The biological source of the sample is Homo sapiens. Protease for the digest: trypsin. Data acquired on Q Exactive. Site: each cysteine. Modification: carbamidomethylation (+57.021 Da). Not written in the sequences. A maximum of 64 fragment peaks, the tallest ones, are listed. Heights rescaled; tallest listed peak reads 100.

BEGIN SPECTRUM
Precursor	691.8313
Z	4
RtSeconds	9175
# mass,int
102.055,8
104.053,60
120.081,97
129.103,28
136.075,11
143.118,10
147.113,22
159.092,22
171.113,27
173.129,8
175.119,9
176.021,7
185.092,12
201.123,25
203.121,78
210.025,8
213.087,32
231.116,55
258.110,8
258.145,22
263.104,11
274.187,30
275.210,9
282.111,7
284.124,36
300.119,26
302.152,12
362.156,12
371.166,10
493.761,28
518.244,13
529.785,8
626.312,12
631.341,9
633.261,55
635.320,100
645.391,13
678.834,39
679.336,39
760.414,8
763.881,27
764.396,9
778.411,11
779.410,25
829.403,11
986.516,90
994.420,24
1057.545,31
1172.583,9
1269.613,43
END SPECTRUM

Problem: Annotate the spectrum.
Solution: imm. E = 102.055, imm. M = 104.053, imm. F = 120.081, y1-H2O = 129.103, GL-CO internal = 143.118, y1 = 147.113, imm. W = 159.092, GL internal = 171.113, LS-CO internal = 173.129, PS internal = 185.092, LS internal = 201.123, a2 = 203.121, PD internal = 213.087, b2 = 231.116, EAG internal = 258.110, GLS internal = 258.145, FD internal = 263.104, y2 = 275.210, SPD-H2O internal = 282.111, PDA internal = 284.124, SPD internal = 300.119, LMG internal = 302.152, b3 = 362.156, y9++ = 493.761, y12-H2O++ = 626.312, y12++ = 635.320, y6 = 645.391, y13++ = 678.834, y13++ isotope = 679.336, y7 = 760.414, y15++ = 763.881, y16++ = 829.403, y9 = 986.516, b8 = 994.420, y10 = 1057.545, y11 = 1172.583, y12 = 1269.613

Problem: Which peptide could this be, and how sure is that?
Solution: MVMPSWFDLMGLSPDAPEDEAGIKK (prob. 0.99)

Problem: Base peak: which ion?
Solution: The peak at m/z 635.320 comes from y12++, that is, the last 12 residues (PDAPEDEAGIKK), charge 2+.